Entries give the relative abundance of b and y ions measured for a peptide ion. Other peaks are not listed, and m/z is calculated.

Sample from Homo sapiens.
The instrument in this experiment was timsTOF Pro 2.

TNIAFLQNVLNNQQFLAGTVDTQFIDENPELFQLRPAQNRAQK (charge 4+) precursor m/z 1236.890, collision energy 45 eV
216.098 / 58 b2
400.219 / 50 b4
547.287 / 28 b5
660.372 / 22 b6
788.430 / 25 b7
902.473 / 28 b8
1001.541 / 22 b9
1077.556 / 23 y18++
1134.098 / 33 y19++
1322.186 / 100 y22++
1543.786 / 38 y27++

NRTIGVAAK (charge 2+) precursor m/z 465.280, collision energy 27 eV
218.150 / 95 y2
271.151 / 39 b2
289.187 / 46 y3
388.255 / 56 y4
485.283 / 64 b4
542.305 / 20 b5
641.373 / 65 b6
659.409 / 26 y7
712.410 / 100 b7
783.447 / 70 b8

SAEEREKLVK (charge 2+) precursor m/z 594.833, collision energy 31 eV
702.305 / 97 b6
830.400 / 58 b7
901.547 / 87 y7
943.484 / 87 b8
1042.553 / 100 b9

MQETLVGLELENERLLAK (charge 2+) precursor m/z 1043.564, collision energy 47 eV
331.234 / 23 y3
490.197 / 65 b4
603.281 / 42 b5
702.349 / 40 b6
843.505 / 37 y7
1001.497 / 55 b9
1085.631 / 69 y9
1114.581 / 43 b10
1214.674 / 100 y10
1327.758 / 37 y11
1384.779 / 38 y12

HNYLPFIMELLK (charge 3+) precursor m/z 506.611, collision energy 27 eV
252.109 / 36 b2
415.172 / 59 b3
495.788 / 29 y8++
502.324 / 24 y4
528.257 / 100 b4
633.364 / 42 y5
746.448 / 36 y6
772.378 / 35 b6
885.462 / 23 b7
893.516 / 22 y7
990.569 / 27 y8

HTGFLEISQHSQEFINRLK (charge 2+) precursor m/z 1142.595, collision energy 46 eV
443.204 / 96 b4
530.341 / 91 y4
685.330 / 91 b6
1013.505 / 58 b9
1134.627 / 100 y9

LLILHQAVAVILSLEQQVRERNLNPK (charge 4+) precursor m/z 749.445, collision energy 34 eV
244.166 / 44 y2
340.259 / 26 b3
395.253 / 48 b7++
435.743 / 46 y7++
444.787 / 57 b8++
480.305 / 41 b9++
529.840 / 41 b10++
563.328 / 30 y9++
586.382 / 38 b11++
590.402 / 15 b5
642.924 / 41 b12++
718.461 / 27 b6
755.908 / 37 y12++
789.498 / 54 b7
812.450 / 34 y13++
855.966 / 52 y14++
888.567 / 44 b8
912.508 / 100 y15++
959.604 / 43 b9
969.050 / 67 y16++
1018.584 / 48 y17++
1054.103 / 46 y18++
1058.672 / 81 b10
1139.156 / 37 y20++
1171.756 / 7 b11
1203.185 / 36 y21++